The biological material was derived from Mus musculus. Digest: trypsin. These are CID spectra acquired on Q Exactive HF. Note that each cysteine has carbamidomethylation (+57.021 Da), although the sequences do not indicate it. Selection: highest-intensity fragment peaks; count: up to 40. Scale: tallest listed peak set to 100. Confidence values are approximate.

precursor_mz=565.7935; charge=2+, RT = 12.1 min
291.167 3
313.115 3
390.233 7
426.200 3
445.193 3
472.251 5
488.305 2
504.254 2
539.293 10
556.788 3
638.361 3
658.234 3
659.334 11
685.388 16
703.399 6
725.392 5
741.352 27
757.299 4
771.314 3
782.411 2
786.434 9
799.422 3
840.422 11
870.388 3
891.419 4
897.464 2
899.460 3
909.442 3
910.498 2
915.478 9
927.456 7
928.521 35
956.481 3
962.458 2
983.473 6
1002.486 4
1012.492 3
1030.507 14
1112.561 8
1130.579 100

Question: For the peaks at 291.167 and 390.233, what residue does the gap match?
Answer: With a residue mass of 99.068, valine (V) matches the gap of 99.066.

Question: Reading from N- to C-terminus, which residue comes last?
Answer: Lysine (K).

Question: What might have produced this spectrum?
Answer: SDLRPGDVSGK
Certainty: firm

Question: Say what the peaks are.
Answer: y3 = 291.17, y4 = 390.23, b4 = 472.25, p-18(2+) = 556.79, y7 = 659.33, b7 = 741.35, b8 = 840.42, a9 = 899.46, b9-18 = 909.44, y9-18 = 910.50, b9 = 927.46, y9 = 928.52, p = 1130.58

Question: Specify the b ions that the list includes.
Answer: b4, b7, b8 and b9.